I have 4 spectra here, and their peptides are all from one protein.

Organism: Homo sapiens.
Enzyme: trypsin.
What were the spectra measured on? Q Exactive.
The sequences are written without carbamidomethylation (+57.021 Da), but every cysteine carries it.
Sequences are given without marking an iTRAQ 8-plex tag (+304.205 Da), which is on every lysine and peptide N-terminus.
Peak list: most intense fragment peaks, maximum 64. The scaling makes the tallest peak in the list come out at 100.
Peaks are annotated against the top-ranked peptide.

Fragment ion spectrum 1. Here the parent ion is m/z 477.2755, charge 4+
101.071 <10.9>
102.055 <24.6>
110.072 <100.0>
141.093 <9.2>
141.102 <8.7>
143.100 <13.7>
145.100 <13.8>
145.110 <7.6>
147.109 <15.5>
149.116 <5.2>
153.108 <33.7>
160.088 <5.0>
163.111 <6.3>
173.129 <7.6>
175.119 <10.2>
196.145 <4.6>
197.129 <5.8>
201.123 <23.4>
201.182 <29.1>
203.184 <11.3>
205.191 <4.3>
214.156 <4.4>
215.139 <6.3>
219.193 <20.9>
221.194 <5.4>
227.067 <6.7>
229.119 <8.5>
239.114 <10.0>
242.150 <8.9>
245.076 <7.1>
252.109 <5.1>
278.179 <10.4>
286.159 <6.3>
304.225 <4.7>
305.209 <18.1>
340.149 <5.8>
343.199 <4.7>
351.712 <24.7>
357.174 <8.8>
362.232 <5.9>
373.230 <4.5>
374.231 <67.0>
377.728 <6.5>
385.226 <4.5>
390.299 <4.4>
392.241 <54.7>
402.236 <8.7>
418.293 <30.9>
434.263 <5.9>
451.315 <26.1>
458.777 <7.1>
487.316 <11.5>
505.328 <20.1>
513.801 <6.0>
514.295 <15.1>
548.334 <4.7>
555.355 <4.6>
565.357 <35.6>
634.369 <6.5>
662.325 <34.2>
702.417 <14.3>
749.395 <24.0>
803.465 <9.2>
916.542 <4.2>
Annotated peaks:
  101.071 Q immonium
  102.055 E immonium
  110.072 H immonium
  197.129 int(LT-H2O)
  201.123 int(DL-CO)
  214.156 int(LQ-CO)
  215.139 int(LT)
  227.067 int(ED-H2O)
  229.119 int(DL)
  239.114 int(TH)
  242.150 int(LQ)
  245.076 int(ED)
  252.109 int(HN)
  305.209 intact tag
  343.199 y3-NH3++
  351.712 y3++
  357.174 int(DLQ)
  392.241 b1
  402.236 y4++
  451.315 y1
  458.777 y5++
  487.316 b2-H2O
  505.328 b2
  513.801 y6-H2O++
  514.295 y6-NH3++
  548.334 y2-NH3
  565.357 y2
  634.369 b3
  702.417 y3
  749.395 b4
  803.465 y4
  916.542 y5
Peptide candidates:
#1 SLEDLQLTHNK	almost certain

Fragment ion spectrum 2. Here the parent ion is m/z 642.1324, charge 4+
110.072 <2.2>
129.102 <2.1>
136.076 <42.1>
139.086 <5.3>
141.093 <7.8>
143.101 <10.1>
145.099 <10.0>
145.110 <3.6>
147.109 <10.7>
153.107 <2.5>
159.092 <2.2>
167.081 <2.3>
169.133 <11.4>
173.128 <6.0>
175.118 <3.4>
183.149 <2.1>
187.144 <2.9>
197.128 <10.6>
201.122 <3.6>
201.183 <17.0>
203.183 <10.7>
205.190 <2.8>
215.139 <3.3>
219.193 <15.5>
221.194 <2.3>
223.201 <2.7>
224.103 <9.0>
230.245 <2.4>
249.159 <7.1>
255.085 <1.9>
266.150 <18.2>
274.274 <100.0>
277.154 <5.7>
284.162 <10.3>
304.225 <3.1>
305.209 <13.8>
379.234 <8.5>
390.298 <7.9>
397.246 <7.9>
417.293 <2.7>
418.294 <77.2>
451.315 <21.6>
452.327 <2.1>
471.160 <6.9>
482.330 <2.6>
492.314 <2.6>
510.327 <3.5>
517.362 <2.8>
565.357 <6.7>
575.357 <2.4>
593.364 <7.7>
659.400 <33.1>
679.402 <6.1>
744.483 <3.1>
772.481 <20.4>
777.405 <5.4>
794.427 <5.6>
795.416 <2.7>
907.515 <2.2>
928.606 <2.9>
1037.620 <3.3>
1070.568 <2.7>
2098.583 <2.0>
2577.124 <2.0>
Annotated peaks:
  136.076 Y immonium
  305.209 intact tag
  390.298 a1
  418.294 b1
  451.315 y1
  510.327 int(PVSLL)
  565.357 y2
  659.400 b4
  679.402 y3
  744.483 a5
  772.481 b5
  777.405 y4-NH3
  794.427 y4
  907.515 y5
  1037.620 b8-H2O
  1070.568 y6
Peptide candidates:
#1 LPSGLPVSLLTLYLDNNK	almost certain

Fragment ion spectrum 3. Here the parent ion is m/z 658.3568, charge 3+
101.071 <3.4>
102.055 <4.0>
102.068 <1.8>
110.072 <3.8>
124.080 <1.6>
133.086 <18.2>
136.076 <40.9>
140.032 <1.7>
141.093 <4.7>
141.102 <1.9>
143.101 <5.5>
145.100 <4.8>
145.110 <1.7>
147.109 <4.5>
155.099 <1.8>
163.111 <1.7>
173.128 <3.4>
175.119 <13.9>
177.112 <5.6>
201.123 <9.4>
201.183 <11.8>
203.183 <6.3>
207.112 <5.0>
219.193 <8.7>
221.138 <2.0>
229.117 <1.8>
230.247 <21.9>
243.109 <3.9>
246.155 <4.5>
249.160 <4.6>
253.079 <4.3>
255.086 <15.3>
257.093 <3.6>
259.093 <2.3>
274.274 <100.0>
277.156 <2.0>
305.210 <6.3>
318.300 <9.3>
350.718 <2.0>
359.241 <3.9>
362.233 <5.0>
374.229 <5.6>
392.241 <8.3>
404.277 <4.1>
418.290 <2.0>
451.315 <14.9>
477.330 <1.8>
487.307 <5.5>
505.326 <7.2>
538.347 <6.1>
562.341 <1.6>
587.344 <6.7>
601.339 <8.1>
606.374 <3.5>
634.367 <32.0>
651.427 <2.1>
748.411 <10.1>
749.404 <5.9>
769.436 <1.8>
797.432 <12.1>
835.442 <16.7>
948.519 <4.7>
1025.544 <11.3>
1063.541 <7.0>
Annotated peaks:
  101.071 Q immonium
  102.055 E immonium
  136.076 Y immonium
  175.119 y1
  246.155 y2
  305.210 intact tag
  359.241 y3
  392.241 b1
  477.330 a2
  487.307 y4
  505.326 b2
  601.339 y5
  606.374 a3
  634.367 b3
  748.411 y6
  769.436 a4
  797.432 b4
  835.442 y7
  948.519 y8
  1025.544 b6
  1063.541 y9
Peptide candidates:
#1 SLEYLDLSFNQIAR	almost certain

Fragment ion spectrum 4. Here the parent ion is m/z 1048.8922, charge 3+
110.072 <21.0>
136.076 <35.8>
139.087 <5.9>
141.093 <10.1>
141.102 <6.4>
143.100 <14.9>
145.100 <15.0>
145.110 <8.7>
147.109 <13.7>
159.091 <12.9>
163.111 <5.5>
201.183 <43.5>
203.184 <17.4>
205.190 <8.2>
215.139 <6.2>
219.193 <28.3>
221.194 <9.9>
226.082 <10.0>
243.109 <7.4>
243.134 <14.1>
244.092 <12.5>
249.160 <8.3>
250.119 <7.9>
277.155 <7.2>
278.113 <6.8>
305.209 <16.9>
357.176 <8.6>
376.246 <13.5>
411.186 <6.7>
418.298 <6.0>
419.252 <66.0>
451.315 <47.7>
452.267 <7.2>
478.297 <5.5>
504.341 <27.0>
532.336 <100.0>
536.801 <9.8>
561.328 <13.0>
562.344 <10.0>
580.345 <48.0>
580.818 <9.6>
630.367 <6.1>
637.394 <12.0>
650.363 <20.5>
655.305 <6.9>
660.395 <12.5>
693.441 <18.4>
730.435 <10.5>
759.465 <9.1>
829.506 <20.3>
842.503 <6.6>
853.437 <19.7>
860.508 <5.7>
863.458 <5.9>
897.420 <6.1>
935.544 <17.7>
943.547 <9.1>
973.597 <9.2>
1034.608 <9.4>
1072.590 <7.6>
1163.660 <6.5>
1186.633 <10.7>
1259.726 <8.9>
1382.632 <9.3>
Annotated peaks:
  136.076 Y immonium
  215.139 int(LE-CO)
  226.082 int(NE-H2O)
  243.109 int(NQ)
  243.134 int(LE)
  244.092 int(NE)
  249.160 int(YL-CO)
  250.119 int(NY-CO)
  277.155 int(YL)
  278.113 int(NY)
  305.209 intact tag
  357.176 int(ENL)
  419.252 b1
  451.315 y1
  504.341 a2
  532.336 b2
  562.344 y2-H2O
  630.367 y8-NH3++
  655.305 int(PTVNEN)
  693.441 y3
  730.435 b4
  829.506 b5
  935.544 y5
  943.547 b6
  1034.608 y6
  1072.590 b7
  1163.660 y7
  1186.633 b8
Peptide candidates:
#1 NIPTVNENLENYYLEVNQLEK	almost certain

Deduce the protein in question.
Lumican (LUM, P51884).

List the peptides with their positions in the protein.
SLEDLQLTHNK (138-148), SLEYLDLSFNQIAR (185-198), LPSGLPVSLLTLYLDNNK (199-216), NIPTVNENLENYYLEVNQLEK (268-288).

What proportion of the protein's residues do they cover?
The coverage comes to 64 of 338 residues, or 19%.